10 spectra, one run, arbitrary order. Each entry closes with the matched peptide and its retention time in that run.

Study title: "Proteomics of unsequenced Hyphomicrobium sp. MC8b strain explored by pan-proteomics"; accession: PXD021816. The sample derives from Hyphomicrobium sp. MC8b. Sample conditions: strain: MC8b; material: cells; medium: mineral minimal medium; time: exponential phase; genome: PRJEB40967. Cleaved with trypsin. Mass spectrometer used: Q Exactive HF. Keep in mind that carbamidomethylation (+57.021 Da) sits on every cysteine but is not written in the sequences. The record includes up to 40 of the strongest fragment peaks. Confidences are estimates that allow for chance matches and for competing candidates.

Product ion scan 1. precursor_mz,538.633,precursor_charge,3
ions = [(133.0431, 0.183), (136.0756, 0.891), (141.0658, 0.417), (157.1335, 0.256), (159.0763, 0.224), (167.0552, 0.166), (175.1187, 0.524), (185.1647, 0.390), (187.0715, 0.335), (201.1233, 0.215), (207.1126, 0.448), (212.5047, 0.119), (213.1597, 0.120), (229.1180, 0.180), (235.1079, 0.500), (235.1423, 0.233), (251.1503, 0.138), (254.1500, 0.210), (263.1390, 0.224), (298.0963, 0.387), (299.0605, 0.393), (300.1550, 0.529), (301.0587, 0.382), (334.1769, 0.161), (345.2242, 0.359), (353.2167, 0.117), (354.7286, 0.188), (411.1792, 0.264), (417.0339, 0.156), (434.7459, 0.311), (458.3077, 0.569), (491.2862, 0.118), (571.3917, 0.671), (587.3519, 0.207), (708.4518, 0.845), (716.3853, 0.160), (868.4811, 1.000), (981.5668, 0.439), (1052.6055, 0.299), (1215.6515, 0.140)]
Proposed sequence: ADLVYAICHLLGLR, firm
Fragment annotation:
| m/z | ion |
|---|---|
| 133.0431 | imm. C(cam) |
| 136.0756 | imm. Y |
| 159.0763 | a2 |
| 175.1187 | y1 |
| 185.1647 | int LV-CO |
| 187.0715 | b2 |
| 201.1233 | int DL-CO |
| 207.1126 | int YA-CO |
| 213.1597 | int LV |
| 229.1180 | int DL |
| 235.1079 | int YA |
| 235.1423 | int VY-CO |
| 251.1503 | int HL |
| 263.1390 | int VY |
| 298.0963 | int CH |
| 300.1550 | b3 |
| 334.1769 | int VYA |
| 345.2242 | y3 |
| 354.7286 | y6^2+ |
| 411.1792 | int ICH |
| 434.7459 | y7^2+ |
| 458.3077 | y4 |
| 491.2862 | y8^2+ |
| 571.3917 | y5 |
| 708.4518 | y6 |
| 868.4811 | y7 |
| 981.5668 | y8 |
| 1052.6055 | y9 |
tR = 88.8 min

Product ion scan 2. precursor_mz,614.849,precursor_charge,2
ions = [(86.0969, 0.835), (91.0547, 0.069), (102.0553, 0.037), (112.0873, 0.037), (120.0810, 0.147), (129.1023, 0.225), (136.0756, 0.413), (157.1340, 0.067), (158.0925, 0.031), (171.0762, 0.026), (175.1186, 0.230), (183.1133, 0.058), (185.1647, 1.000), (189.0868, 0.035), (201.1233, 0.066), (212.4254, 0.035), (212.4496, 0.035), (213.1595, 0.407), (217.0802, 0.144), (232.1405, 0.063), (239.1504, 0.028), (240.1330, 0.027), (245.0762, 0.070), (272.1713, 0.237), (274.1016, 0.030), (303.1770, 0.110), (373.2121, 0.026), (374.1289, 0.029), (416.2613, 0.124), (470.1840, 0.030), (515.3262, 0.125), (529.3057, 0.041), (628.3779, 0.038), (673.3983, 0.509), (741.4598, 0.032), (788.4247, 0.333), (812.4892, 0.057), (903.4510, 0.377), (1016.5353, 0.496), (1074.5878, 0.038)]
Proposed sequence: LVLDDGTVIAGR, firm
Fragment annotation:
| m/z | ion |
|---|---|
| 86.0969 | imm. L/I |
| 112.0873 | imm. R-NH3 |
| 158.0925 | y1-NH3 |
| 175.1186 | y1 |
| 183.1133 | int TV-H2O |
| 185.1647 | a2 |
| 201.1233 | int TV |
| 213.1595 | b2 |
| 232.1405 | y2 |
| 274.1016 | int DGT |
| 303.1770 | y3 |
| 416.2613 | y4 |
| 515.3262 | y5 |
| 673.3983 | y7 |
| 788.4247 | y8 |
| 903.4510 | y9 |
| 1016.5353 | y10 |
tR = 57.0 min

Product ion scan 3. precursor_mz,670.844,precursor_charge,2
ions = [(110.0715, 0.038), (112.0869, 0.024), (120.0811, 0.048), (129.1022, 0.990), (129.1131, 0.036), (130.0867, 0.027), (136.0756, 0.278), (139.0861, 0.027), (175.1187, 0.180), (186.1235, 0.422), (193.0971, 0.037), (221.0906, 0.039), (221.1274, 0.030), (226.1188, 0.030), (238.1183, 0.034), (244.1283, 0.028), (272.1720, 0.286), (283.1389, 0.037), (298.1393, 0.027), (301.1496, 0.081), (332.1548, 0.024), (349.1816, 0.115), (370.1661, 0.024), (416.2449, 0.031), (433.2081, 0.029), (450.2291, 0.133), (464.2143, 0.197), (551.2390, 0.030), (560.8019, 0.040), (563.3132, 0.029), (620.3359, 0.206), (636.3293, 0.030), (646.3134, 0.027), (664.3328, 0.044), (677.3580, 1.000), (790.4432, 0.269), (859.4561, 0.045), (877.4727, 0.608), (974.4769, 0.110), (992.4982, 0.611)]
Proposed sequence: YGKDSIGGITSSR, firm
Fragment annotation:
| m/z | ion |
|---|---|
| 112.0869 | imm. R-NH3 |
| 129.1131 | imm. R |
| 136.0756 | imm. Y |
| 175.1187 | y1 |
| 186.1235 | int GK |
| 193.0971 | a2 |
| 221.0906 | b2 |
| 244.1283 | int KD |
| 301.1496 | int GKD |
| 332.1548 | b3-NH3 |
| 349.1816 | b3 |
| 433.2081 | y4-NH3 |
| 450.2291 | y4 |
| 464.2143 | b4 |
| 551.2390 | b5 |
| 560.8019 | y11^2+ |
| 563.3132 | y5 |
| 620.3359 | y6 |
| 646.3134 | b6-H2O |
| 664.3328 | b6 |
| 677.3580 | y7 |
| 790.4432 | y8 |
| 859.4561 | y9-H2O |
| 877.4727 | y9 |
| 992.4982 | b10 |
tR = 26.1 min

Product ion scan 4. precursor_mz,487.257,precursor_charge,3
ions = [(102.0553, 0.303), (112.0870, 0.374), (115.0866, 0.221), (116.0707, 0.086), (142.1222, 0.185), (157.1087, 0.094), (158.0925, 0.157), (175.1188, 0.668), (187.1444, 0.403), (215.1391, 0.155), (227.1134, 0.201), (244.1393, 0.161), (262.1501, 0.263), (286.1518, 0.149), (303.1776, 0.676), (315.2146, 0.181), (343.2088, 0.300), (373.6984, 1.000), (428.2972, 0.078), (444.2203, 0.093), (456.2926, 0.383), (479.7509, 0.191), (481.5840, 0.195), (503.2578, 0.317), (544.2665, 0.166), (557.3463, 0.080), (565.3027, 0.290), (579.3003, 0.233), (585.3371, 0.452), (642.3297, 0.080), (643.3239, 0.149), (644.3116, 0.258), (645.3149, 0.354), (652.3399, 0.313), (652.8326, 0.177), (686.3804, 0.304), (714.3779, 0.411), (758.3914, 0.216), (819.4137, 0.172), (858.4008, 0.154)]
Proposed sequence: RSVLEESRAEQR, firm
Fragment annotation:
| m/z | ion |
|---|---|
| 102.0553 | imm. E |
| 112.0870 | imm. R-NH3 |
| 157.1087 | y1-H2O |
| 158.0925 | y1-NH3 |
| 175.1188 | y1 |
| 227.1134 | b2-NH3 |
| 244.1393 | b2 |
| 286.1518 | y2-NH3 |
| 303.1776 | y2 |
| 315.2146 | a3 |
| 343.2088 | b3 |
| 373.6984 | y6^2+ |
| 428.2972 | a4 |
| 444.2203 | int ESRA |
| 456.2926 | b4 |
| 481.5840 | prec-NH3^3+ |
| 503.2578 | y4 |
| 579.3003 | b10^2+ |
| 585.3371 | b5 |
| 642.3297 | y5-NH3 |
| 643.3239 | b11^2+ |
| 652.3399 | y11^2+ |
| 686.3804 | a6 |
| 714.3779 | b6 |
| 858.4008 | y7-NH3 |
tR = 11.8 min

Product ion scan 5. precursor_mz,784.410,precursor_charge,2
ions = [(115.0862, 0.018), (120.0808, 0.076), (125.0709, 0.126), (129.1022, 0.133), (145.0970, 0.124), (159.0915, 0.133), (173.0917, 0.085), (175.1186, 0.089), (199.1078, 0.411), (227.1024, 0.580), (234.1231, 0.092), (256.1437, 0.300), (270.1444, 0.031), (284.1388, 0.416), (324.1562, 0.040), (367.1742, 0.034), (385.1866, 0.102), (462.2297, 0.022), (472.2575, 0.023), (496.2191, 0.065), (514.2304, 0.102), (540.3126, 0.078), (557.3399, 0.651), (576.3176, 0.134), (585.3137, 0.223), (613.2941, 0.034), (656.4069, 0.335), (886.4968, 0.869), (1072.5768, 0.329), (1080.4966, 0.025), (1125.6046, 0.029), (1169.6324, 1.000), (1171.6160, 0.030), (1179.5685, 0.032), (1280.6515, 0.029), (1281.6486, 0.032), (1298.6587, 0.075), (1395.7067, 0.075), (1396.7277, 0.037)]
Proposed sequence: TAPEPWTEVPLTAR, firm
Fragment annotation:
| m/z | ion |
|---|---|
| 145.0970 | a2 |
| 159.0915 | imm. W |
| 173.0917 | b2 |
| 175.1186 | y1 |
| 199.1078 | int PE-CO |
| 227.1024 | int PE |
| 256.1437 | int PW-CO |
| 270.1444 | b3 |
| 284.1388 | int PW |
| 324.1562 | int PEP |
| 367.1742 | int PWT-H2O |
| 385.1866 | int PWT |
| 514.2304 | int EPWT |
| 540.3126 | y5-NH3 |
| 557.3399 | y5 |
| 576.3176 | y10-H2O^2+ |
| 585.3137 | y10^2+ |
| 613.2941 | int PWTEV |
| 656.4069 | y6 |
| 886.4968 | y8 |
| 1072.5768 | y9 |
| 1169.6324 | y10 |
| 1280.6515 | y11-H2O |
| 1281.6486 | y11-NH3 |
tR = 68.9 min

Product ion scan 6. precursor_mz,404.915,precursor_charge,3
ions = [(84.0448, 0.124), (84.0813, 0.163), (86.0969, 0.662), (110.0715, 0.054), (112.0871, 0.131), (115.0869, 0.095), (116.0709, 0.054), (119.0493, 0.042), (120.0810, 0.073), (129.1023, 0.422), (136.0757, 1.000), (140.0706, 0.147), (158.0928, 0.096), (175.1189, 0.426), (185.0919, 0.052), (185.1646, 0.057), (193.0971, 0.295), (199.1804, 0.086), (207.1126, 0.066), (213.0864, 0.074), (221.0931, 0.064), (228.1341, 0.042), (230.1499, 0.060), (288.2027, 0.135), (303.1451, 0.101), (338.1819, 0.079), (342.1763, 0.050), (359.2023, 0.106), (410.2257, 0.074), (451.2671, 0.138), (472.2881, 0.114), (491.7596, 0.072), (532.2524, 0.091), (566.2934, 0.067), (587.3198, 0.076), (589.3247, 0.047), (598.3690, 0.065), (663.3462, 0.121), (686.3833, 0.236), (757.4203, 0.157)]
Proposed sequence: ILTKAPTAELR, firm
Fragment annotation:
| m/z | ion |
|---|---|
| 84.0448 | imm. E-H2O |
| 84.0813 | imm. K-NH3 |
| 86.0969 | imm. L/I |
| 112.0871 | imm. R-NH3 |
| 158.0928 | y1-NH3 |
| 175.1189 | y1 |
| 199.1804 | a2 |
| 288.2027 | y2 |
| 589.3247 | y5 |
| 686.3833 | y6 |
| 757.4203 | y7 |
tR = 29.1 min

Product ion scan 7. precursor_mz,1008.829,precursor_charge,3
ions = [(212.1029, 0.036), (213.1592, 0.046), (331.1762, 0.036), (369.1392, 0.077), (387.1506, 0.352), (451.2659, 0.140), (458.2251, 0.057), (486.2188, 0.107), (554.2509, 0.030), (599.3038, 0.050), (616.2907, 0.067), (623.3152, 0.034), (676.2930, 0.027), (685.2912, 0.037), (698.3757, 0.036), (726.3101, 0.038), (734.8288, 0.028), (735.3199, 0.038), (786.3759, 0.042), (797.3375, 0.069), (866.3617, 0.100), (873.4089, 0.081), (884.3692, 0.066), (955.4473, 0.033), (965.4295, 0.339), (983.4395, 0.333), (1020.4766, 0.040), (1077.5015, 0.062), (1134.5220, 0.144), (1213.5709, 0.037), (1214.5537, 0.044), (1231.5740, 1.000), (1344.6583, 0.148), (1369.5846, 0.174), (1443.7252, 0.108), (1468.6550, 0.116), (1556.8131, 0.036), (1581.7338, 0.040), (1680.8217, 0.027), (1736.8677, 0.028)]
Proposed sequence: MVWHGDASVPSSDVIVLPGGFSYGDYLR, good
Fragment annotation:
| m/z | ion |
|---|---|
| 212.1029 | int PGG |
| 213.1592 | int VI |
| 387.1506 | int PSSD |
| 451.2659 | y3 |
| 486.2188 | int PSSDV |
| 554.2509 | b4 |
| 599.3038 | int PSSDVI |
| 616.2907 | y11^2+ |
| 623.3152 | y5 |
| 676.2930 | b13-H2O^2+ |
| 685.2912 | b13^2+ |
| 734.8288 | b14^2+ |
| 786.3759 | y6 |
| 797.3375 | b7 |
| 866.3617 | b8-H2O |
| 873.4089 | y7 |
| 884.3692 | b8 |
| 955.4473 | a9 |
| 965.4295 | b9-H2O |
| 983.4395 | b9 |
| 1020.4766 | y8 |
| 1077.5015 | y9 |
| 1134.5220 | y10 |
| 1213.5709 | y11-H2O |
| 1214.5537 | y11-NH3 |
| 1231.5740 | y11 |
| 1344.6583 | y12 |
| 1369.5846 | b13 |
| 1443.7252 | y13 |
| 1468.6550 | b14 |
| 1556.8131 | y14 |
| 1581.7338 | b15 |
tR = 81.8 min

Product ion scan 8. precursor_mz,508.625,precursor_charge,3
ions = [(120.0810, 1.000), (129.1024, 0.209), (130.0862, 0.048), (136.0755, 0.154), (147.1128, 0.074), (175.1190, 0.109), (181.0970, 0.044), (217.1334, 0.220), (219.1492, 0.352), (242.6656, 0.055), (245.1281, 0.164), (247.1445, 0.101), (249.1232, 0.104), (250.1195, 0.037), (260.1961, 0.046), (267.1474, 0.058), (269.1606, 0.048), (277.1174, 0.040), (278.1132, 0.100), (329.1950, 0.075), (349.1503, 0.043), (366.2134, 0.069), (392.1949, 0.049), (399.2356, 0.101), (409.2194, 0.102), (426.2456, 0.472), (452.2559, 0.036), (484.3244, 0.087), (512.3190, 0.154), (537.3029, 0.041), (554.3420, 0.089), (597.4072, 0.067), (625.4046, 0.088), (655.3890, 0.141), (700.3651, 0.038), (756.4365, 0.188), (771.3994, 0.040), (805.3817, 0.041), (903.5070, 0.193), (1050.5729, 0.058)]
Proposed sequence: LREILQAYNYLK, firm
Fragment annotation:
| m/z | ion |
|---|---|
| 129.1024 | y1-H2O |
| 130.0862 | y1-NH3 |
| 136.0755 | imm. Y |
| 147.1128 | y1 |
| 260.1961 | y2 |
| 399.2356 | b3 |
| 484.3244 | a4 |
| 512.3190 | b4 |
| 537.3029 | y4 |
| 597.4072 | a5 |
| 625.4046 | b5 |
| 700.3651 | y5 |
| 771.3994 | y6 |
Another precursor seems to contribute: VFEPFFTTKPPGR [z=3] - y1 175.1190, b2 247.1445, y3 329.1950, y4 426.2456, y5 554.3420, y6 655.3890, y7 756.4365, y8 903.5070, y9 1050.5729
tR = 60.0 min

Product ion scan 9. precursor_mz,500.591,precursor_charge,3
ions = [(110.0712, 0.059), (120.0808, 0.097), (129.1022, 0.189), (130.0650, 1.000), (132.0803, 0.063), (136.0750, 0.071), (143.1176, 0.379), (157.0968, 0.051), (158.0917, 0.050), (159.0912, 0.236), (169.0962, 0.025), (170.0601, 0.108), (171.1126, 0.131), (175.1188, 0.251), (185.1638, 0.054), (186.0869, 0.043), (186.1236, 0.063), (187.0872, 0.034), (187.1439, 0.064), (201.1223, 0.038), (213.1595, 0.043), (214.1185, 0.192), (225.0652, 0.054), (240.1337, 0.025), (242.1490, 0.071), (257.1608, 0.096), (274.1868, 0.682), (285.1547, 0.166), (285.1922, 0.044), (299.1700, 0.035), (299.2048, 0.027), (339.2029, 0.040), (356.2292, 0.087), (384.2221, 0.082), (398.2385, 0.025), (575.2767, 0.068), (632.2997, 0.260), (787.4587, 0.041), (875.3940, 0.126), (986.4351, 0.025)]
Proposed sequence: AIGGVVQGWGGEDVR, firm
Fragment annotation:
| m/z | ion |
|---|---|
| 158.0917 | y1-NH3 |
| 159.0912 | imm. W |
| 175.1188 | y1 |
| 214.1185 | int GGV |
| 242.1490 | b3 |
| 257.1608 | y2-NH3 |
| 274.1868 | y2 |
| 285.1547 | int VQG |
| 299.1700 | b4 |
| 384.2221 | int GVVQ |
| 398.2385 | b5 |
| 575.2767 | y5 |
| 632.2997 | y6 |
| 875.3940 | y8 |
| 986.4351 | y9-NH3 |
tR = 58.6 min

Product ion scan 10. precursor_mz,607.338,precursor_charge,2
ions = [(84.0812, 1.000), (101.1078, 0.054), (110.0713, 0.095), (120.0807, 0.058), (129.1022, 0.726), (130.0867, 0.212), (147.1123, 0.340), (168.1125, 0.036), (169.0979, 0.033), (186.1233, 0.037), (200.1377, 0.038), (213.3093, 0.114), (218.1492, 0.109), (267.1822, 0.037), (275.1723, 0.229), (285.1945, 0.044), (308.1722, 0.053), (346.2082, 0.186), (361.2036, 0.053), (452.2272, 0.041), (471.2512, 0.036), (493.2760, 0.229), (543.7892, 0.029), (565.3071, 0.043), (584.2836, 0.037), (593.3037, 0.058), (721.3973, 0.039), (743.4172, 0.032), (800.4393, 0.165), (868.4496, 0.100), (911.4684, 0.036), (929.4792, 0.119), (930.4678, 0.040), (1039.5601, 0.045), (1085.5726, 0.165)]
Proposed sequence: KGVEGHLFAGAK, firm
Fragment annotation:
| m/z | ion |
|---|---|
| 84.0812 | imm. K-NH3 |
| 101.1078 | a1 |
| 110.0713 | imm. H |
| 120.0807 | imm. F |
| 129.1022 | y1-H2O |
| 130.0867 | y1-NH3 |
| 147.1123 | y1 |
| 168.1125 | b2-H2O |
| 169.0979 | b2-NH3 |
| 186.1233 | b2 |
| 200.1377 | y2-H2O |
| 218.1492 | y2 |
| 267.1822 | b3-H2O |
| 275.1723 | y3 |
| 285.1945 | b3 |
| 308.1722 | int GHL |
| 346.2082 | y4 |
| 361.2036 | b7^2+ |
| 471.2512 | b5 |
| 493.2760 | y5 |
| 721.3973 | b7 |
| 743.4172 | y7 |
| 800.4393 | y8 |
| 911.4684 | y9-H2O |
| 929.4792 | y9 |
| 1085.5726 | y11 |
tR = 18.2 min